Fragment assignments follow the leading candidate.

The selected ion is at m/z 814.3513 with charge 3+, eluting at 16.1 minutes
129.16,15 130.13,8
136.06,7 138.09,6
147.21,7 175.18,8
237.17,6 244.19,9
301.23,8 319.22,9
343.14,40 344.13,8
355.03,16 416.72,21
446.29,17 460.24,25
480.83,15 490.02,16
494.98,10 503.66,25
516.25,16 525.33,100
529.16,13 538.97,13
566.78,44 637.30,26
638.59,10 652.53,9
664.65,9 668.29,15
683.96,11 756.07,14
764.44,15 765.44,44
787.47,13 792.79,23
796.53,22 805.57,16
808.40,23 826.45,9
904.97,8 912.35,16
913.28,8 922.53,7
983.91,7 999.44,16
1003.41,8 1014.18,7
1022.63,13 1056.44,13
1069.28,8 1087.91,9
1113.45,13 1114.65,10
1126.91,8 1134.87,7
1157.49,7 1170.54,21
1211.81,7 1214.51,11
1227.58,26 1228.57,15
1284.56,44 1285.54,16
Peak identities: y1 = 175.18, y3 = 319.22, y7 = 637.30, y10 = 912.35, y11 = 999.44, y12 = 1056.44, y13 = 1113.45, y14 = 1170.54, y15 = 1227.58, y16 = 1284.56, y19 2+ = 805.57, y21 3+ = 638.59, y23 2+ = 1014.18, b2 = 244.19, b7 = 529.16, b8 2+ = 343.14, b9 2+ = 416.72, b10 2+ = 460.24, b11 2+ = 503.66, b12 = 1157.49, b13 = 1214.51, b15 2+ = 664.65, y19-H2O 2+ = 796.53, b8-NH3 = 668.29, b22-H2O 2+ = 922.53, a1 = 129.16, y9 or b18 2+ = 765.44, p-H2O 3+ = 808.40, y10 isotope = 913.28, y15 isotope = 1228.57, y16 isotope = 1285.54
Potential peptides: {"RSGGGGGRFSSC[+47.9847]GGGGGSFGAGGGFGSR": "90%"}
Modified residues: trioxidation on C12 | Chemical formula: C96H145N37O37S | Mass error: -0.1 ppm | Bond coverage: 17 of 27 | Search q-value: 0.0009 | Measured neutral mass: 2440.032 Da

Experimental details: Organism: Xenopus laevis. Conditions of this sample: material: egg extract; extract: biotinylated H3.3 N-terminal tail peptide pull-down, streptavidin beads. Digested with trypsin. MS2 spectra: HCD, acquired on Orbitrap Fusion. Expect fragment mass errors of up to 0.5 m/z.